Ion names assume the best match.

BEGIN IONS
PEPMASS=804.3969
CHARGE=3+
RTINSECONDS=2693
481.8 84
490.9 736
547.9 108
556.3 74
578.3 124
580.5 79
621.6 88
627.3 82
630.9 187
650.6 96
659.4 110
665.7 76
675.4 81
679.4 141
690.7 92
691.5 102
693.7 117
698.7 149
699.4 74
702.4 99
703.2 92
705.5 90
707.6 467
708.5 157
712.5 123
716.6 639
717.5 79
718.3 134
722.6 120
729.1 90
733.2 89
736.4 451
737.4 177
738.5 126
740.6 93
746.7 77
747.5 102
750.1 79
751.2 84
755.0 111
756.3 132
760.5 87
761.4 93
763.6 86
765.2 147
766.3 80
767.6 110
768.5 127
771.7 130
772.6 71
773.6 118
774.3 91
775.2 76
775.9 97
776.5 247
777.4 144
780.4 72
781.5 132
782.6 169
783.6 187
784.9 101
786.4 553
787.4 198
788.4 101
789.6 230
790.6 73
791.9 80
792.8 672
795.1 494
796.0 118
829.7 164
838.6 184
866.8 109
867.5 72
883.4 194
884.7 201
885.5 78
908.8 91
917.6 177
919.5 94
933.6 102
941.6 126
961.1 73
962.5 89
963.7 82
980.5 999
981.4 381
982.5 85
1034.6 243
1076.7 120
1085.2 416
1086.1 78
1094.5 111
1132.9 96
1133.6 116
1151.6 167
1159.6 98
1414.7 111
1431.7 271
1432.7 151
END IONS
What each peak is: {"y5": 578.3, "y6": 679.4, "y7": 736.4, "y8": 883.4, "y9": 980.5, "y9++": 490.9, "y10": 1094.5, "y10++": 547.9, "y11": 1151.6, "y14++": 763.6, "y17++": 941.6, "y18++": 1034.6, "y19++": 1085.2, "b9": 1159.6, "b9++": 580.5, "b10++": 630.9, "b11++": 659.4, "b12": 1431.7, "b12++": 716.6, "b13++": 765.2, "b14++": 838.6, "b16++": 917.6, "b17++": 961.1, "b12-H2O++": 707.6, "y7 iso1": 737.4, "y9 iso1": 981.4, "b12 iso1": 1432.7}
Candidate sequences:
1) LETWLRSC(+57.02)LTGNPFGTSAC(+57.02)LK, probability 90%
Matched intensity: 43%
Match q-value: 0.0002
Neutral mass: 2410.169 Da
Residues the ladder does not order: L1-E2, L5-S7, C8-L9, A18-K21

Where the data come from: Conditions of this sample: run type: standard; material: synthetic tryptic peptide pool. Data were collected with CID fragmentation on Orbitrap Fusion ETD. Fragment m/z values are accurate only to about 0.5. These are synthetic peptides, not a digest.